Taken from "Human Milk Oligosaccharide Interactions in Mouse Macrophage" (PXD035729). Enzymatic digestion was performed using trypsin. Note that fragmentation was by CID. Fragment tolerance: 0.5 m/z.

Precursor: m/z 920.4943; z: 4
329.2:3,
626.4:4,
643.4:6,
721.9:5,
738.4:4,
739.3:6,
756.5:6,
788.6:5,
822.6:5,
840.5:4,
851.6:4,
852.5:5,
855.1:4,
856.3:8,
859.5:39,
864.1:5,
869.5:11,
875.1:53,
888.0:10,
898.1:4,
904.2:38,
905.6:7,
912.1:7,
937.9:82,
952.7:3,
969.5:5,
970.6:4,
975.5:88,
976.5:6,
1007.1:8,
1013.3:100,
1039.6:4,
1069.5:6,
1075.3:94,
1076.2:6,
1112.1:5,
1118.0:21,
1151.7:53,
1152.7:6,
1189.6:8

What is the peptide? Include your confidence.
  INTQWLLTSGTTEANAWK(+229.16)STLVGHDTFTK(+229.16) | 99%

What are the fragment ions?
329.2  b3
626.4  b5-NH3
643.4  b5
738.4  b6-H2O
756.5  b6
840.5  y5
852.5  b7-NH3
869.5  b7
875.1  y20(3+)
904.2  y21(3+)
937.9  y22(3+)
952.7  b8-H2O
975.5  y23(3+)
1013.3  y24(3+)
1039.6  b9-H2O
1075.3  y25(3+)
1118.0  y16(2+) or y26(3+)
1151.7  y27(3+)